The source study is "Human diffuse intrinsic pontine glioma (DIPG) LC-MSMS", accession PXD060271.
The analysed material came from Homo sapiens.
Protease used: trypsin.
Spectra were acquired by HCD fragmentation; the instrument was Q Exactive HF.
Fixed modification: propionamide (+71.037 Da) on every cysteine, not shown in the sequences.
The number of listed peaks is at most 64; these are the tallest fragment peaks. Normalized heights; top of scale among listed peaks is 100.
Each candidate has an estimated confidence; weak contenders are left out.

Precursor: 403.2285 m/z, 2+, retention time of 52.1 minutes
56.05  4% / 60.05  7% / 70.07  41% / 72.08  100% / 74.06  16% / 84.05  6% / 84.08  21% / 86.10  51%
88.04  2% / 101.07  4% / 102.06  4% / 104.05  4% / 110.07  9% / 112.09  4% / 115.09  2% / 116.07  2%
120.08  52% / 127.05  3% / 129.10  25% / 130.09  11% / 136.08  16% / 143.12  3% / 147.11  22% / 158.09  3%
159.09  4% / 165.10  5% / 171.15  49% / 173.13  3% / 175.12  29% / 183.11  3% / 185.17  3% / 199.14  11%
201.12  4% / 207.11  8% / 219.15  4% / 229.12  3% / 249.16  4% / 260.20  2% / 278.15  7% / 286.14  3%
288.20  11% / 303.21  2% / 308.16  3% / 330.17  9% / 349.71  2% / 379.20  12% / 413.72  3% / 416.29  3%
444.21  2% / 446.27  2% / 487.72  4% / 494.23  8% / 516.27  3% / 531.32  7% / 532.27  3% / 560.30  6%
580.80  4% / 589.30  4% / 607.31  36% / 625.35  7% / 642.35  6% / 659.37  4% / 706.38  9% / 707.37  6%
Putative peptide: VVLDTMK
Confidence: 99%
Chemical formula: C35H64N8O11S
Error: +1.1 ppm
Intensity explained: 57%
Bond coverage: 6 of 6
From protein: KRR1 small subunit processome component homolog (KRR1, Q13601)
Protein positions: 205-211
Species: Homo sapiens
Order not fixed by the main ion series: none
What each peak is:
72.08 V immonium
74.06 T immonium
84.08 K-NH3 immonium
86.10 L/I immonium
88.04 D immonium
104.05 M immonium
129.10 y1-H2O
130.09 y1-NH3
147.11 y1
171.15 a2
199.14 b2
201.12 internal LD-CO
229.12 internal LD
278.15 y2
330.17 internal LDT
379.20 y3
494.23 y4
589.30 y5-H2O
607.31 y5
706.38 y6